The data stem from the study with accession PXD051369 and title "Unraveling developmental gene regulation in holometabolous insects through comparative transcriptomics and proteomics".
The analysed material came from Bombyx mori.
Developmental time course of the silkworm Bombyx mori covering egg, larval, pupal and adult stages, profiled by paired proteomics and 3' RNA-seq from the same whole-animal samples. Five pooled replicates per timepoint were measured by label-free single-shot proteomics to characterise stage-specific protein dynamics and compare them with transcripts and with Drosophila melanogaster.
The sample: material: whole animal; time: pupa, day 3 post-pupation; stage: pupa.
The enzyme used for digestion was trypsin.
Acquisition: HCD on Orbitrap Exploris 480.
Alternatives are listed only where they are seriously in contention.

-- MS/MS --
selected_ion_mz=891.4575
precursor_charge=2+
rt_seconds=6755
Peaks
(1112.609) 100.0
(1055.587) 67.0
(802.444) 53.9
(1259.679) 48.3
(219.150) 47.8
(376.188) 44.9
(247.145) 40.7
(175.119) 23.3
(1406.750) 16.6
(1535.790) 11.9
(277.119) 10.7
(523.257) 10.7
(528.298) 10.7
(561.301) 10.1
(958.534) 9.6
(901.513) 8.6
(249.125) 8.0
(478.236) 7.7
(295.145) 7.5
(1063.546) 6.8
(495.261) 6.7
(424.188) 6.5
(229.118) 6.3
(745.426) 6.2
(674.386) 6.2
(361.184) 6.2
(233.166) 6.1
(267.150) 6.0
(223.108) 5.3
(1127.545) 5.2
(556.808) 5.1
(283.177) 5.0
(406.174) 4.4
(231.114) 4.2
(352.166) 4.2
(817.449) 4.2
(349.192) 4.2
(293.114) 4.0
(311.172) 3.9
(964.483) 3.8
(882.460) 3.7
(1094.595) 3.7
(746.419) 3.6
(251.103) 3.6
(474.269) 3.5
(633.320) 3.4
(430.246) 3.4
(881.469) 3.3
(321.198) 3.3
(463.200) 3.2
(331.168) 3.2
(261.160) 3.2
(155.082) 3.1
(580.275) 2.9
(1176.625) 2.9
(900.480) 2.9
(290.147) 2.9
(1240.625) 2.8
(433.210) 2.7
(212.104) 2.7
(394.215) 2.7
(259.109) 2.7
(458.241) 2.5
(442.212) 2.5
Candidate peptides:
* FVEFFGPGVGALSIADR (confidence 90%)
Mods: none | Molecular formula: C84H124N20O23 | Calculated monoisotopic mass: 1780.9148 Da | Error: -8.1 ppm | Explained intensity: 85% | Bonds covered: 15 of 16 | Measured neutral mass: 1780.900 Da
Annotated peaks:
ion	m/z
internal GP	155.082
y1	175.119
internal GPG	212.104
a2	219.150
internal VE	229.118
b2	247.145
internal EF-CO	249.125
internal EF-H2O	259.109
internal FF-CO	267.150
internal EF	277.119
y2	290.147
internal FF	295.145
internal GPGV	311.172
internal FFG	352.166
y3	361.184
b3	376.188
internal EFF-H2O	406.174
internal EFF	424.188
y4	474.269
a4	495.261
b4	523.257
y11 2+	528.298
y12 2+	556.808
y5	561.301
y6	674.386
y7	745.426
y8	802.444
parent-H2O 2+	882.460
y9	901.513
y10	958.534
y11	1055.587
y12-H2O	1094.595
y12	1112.609
y13	1259.679
y14	1406.750
y15	1535.790